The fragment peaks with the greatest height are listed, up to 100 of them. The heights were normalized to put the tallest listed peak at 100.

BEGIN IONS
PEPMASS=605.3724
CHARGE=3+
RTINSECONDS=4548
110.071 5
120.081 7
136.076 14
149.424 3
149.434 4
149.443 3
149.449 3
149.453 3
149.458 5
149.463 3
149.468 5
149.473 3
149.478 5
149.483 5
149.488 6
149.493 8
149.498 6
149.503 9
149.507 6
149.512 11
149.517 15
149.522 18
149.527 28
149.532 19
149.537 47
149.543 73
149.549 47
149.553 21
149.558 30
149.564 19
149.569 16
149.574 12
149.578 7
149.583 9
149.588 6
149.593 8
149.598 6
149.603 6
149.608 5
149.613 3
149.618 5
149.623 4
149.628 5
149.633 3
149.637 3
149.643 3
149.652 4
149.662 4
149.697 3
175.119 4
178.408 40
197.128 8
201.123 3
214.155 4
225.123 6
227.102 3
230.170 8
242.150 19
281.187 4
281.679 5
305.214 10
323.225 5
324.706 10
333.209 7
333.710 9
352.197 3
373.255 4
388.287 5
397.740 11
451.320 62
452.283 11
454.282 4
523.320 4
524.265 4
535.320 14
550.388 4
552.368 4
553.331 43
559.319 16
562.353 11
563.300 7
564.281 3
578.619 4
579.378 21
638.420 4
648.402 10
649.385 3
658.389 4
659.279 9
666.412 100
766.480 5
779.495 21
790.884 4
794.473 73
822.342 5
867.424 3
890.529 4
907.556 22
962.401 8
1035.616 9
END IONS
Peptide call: (+304.21)-FTIQLQLSQK(+304.21) (99%)
Elemental formula: C71[13C]14H142N16[15N]4O22; Cleavages seen: 9 of 9; Protein match: Centrosomal protein of 170 kDa (CEP170, Q5SW79); Residues: 115-124; Taxon: Homo sapiens
Peak labels:
| m/z | ion |
|---|---|
| 120.081 | F immonium |
| 281.679 | y2-NH3 2+ |
| 305.214 | cleaved tag |
| 324.706 | y3-H2O 2+ |
| 333.710 | y3 2+ |
| 451.320 | y1 |
| 452.283 | b1 |
| 454.282 | y5 2+ |
| 535.320 | b2-H2O |
| 553.331 | b2 |
| 562.353 | y2-NH3 |
| 579.378 | y2 |
| 638.420 | a3 |
| 648.402 | b3-H2O |
| 649.385 | y3-NH3 |
| 666.412 | b3 |
| 766.480 | a4 |
| 779.495 | y4 |
| 794.473 | b4 |
| 890.529 | b5-NH3 |
| 907.556 | b5 |
| 1035.616 | b6 |

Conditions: Species of origin: Homo sapiens. The digest was prepared with trypsin. Precursors were fragmented using HCD; instrument: Orbitrap Fusion Lumos.